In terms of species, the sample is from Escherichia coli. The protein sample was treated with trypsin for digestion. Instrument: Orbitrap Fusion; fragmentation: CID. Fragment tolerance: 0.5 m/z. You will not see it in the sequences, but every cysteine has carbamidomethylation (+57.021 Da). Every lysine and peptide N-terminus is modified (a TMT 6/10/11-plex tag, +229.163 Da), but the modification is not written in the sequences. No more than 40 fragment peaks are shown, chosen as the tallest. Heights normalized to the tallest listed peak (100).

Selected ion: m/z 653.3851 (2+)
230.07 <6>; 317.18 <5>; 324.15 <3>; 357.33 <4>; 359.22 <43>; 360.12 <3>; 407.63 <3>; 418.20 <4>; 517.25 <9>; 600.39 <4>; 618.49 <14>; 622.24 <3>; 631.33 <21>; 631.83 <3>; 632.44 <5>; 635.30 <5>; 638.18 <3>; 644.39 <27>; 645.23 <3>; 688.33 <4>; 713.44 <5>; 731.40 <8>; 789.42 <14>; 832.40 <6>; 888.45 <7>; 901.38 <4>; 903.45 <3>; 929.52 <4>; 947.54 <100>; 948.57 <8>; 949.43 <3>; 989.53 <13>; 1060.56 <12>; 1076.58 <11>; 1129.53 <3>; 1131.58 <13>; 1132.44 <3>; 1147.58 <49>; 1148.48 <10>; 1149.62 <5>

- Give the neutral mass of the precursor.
  Applying (m/z − 1.00728) × 2 yields 1304.756 Da.

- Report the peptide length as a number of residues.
  A total of 10 residues.

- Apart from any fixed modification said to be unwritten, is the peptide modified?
  No, none.

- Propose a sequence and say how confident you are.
  STVTITDLAR [99%]

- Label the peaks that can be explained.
  947.54 = b7 | 359.22 = y3 | 644.39 = parent-H2O++ | 618.49 = b4 | 789.42 = y7 | 989.53 = y9 | 1131.58 = b9 | 1060.56 = b8 | 517.25 = b3 | 731.40 = b5 | 948.57 = b7 isotope | 888.45 = y8 | 832.40 = b6 | 317.18 = b1 | 713.44 = b5-H2O | 929.52 = b7-H2O | 688.33 = y6 | 418.20 = b2 | 600.39 = b4-H2O | 1132.44 = b9 isotope | 360.12 = y3 isotope

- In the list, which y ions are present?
  y3, y6, y7, y8 and y9.

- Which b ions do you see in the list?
  b1, b2, b3, b4, b5, b6, b7, b8 and b9.

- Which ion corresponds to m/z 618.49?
  m/z 618.49, ion b4, the first 4 residues (STVT), charge 1+.